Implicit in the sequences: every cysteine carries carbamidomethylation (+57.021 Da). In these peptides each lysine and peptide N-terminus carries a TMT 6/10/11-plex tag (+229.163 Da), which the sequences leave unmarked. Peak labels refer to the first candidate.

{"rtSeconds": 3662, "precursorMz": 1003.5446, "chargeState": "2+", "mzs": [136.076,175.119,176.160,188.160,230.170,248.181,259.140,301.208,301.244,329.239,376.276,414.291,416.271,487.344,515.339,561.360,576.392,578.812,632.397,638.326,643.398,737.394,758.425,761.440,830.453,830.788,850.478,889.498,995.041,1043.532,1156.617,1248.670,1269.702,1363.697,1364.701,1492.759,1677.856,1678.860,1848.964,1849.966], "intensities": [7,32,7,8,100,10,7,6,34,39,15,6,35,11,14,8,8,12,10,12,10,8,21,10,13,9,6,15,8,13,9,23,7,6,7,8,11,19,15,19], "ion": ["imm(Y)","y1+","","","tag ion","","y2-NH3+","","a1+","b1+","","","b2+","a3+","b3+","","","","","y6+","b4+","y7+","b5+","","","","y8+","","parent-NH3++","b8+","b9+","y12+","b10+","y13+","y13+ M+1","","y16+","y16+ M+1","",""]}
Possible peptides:
  VSVQDNGNLLVGAAYTR [secure]
Molecular formula: C84[13C]4H145N24[15N]O28; Calculated mass: 2005.0795 Da; Species: Synechococcus elongatus; Order not fixed by the main ion series: N6-N8, G12-T16

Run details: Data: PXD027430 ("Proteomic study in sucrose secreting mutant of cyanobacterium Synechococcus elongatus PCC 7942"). The sample originates from Synechococcus elongatus PCC 7942 = FACHB-805. Protein pellets digested with trypsin in ammonium bicarbonate/trifluoroethanol after TCEP/iodoacetamide; C18 StageTip cleanup; TMT labelling, pooled, SepPak cleanup; nanoLC C18 125 min gradient; Q Exactive HF-X, top-10 HCD. Sample conditions: strain: PCC 7942. enzyme=trypsin.